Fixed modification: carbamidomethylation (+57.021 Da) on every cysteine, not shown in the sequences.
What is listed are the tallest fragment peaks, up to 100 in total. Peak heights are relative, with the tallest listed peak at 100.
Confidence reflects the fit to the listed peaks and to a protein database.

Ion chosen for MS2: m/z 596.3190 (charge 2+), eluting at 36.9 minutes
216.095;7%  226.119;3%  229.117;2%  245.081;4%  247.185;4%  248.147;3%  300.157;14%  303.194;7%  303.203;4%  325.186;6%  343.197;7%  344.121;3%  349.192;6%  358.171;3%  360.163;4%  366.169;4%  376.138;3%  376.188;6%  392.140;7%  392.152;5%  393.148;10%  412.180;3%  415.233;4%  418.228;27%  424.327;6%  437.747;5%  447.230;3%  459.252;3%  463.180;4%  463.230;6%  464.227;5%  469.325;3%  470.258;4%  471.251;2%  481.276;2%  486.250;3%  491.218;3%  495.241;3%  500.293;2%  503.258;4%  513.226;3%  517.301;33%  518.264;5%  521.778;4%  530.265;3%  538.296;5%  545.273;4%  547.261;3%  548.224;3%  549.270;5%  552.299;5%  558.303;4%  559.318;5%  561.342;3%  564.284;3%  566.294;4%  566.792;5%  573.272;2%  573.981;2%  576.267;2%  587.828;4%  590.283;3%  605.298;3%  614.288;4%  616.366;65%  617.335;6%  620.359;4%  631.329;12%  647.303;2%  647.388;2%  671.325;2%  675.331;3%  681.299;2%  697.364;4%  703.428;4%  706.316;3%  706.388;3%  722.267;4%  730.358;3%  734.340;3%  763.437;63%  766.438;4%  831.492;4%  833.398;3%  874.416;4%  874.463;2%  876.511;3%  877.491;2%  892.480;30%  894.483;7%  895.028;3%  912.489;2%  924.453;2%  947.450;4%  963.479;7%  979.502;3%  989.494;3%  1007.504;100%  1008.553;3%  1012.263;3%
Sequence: ALDEFVVDGVK (almost certain, 99%)
Molecular formula: C54H86N12O18
Calculated mass: 1190.6183 Da
Error: +4.3 ppm
Cleavages seen: 7 of 10
Protein match: Biotin carboxylase (accC, Q57DK3)
Location: 404-414
Neutral mass: 1190.623 Da
Residues whose order the peaks leave open: A1-L2, G9-K11
Peak identities:
y3 303.203
y4 418.228
y5 517.301
y6 616.366
y7 763.437
y8 892.480
y9 1007.504
b3 300.157
b5 576.267
b6 675.331
y8-18 874.463
y9-18 989.494
int(LD) 229.117
int(EFV) 376.188
int(DEFV) 491.218

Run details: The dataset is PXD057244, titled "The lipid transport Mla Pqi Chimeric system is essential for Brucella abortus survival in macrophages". Sample organism: Brucella abortus. Experimental condition: material: cell lysate; extract: Strep-tag affinity pull-down of MpcA (MagStrep XT beads). The digesting enzyme was trypsin. Acquisition was done on timsTOF Pro.